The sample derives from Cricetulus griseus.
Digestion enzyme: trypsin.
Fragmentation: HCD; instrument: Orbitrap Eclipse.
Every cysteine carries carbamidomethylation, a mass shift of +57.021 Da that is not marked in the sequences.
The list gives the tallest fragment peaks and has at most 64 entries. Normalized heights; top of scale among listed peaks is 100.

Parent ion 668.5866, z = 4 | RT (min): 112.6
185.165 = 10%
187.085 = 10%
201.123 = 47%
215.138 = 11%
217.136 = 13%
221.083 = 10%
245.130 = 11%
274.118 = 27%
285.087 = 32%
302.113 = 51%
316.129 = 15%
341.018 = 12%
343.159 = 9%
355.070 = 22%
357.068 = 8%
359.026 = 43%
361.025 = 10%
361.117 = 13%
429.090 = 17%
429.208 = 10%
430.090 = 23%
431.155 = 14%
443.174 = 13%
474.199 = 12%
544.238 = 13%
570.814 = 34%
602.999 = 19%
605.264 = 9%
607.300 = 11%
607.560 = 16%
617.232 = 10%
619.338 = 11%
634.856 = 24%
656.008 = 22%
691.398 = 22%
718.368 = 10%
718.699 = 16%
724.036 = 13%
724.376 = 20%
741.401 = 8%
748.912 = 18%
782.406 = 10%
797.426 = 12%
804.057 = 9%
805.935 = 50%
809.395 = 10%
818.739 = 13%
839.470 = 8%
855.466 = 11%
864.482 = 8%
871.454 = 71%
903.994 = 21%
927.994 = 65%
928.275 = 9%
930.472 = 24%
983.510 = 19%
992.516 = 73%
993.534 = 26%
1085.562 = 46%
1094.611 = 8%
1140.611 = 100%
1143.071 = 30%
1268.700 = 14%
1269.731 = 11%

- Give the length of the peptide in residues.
  The peptide has 21 residues.

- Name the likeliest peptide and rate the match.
  TVWDWELMNDIKPIWQRPSKE - near certain, 99%

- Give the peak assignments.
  [(930.472, "y7"), (1140.611, "y9"), (570.814, "y9^2"), (1268.700, "y10"), (634.856, "y10^2"), (691.398, "y11^2"), (748.912, "y12^2"), (805.935, "y13^2"), (871.454, "y14^2"), (927.994, "y15^2"), (992.516, "y16^2"), (1085.562, "y17^2"), (724.036, "y17^3"), (1143.071, "y18^2"), (201.123, "b2"), (797.426, "y13-NH3^2"), (983.510, "y16-H2O^2"), (217.136, "int LM-CO"), (245.130, "int LM"), (274.118, "int WD-CO"), (302.113, "int WD"), (316.129, "int WE"), (343.159, "int NDI"), (361.117, "int MND"), (429.208, "int WEL"), (431.155, "int DWE"), (474.199, "int LMND"), (544.238, "int DWEL"), (617.232, "int WDWE"), (724.376, "y17^3 13C")]

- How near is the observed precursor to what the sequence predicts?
  Calculation gives m/z 668.5889, hence an error of -3.4 ppm.

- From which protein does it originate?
  Endoplasmin (Hsp90b1, G3HQM6), residues 329 to 349.

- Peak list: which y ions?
  y7, y9, y10, y11, y12, y13, y14, y15, y16, y17 and y18.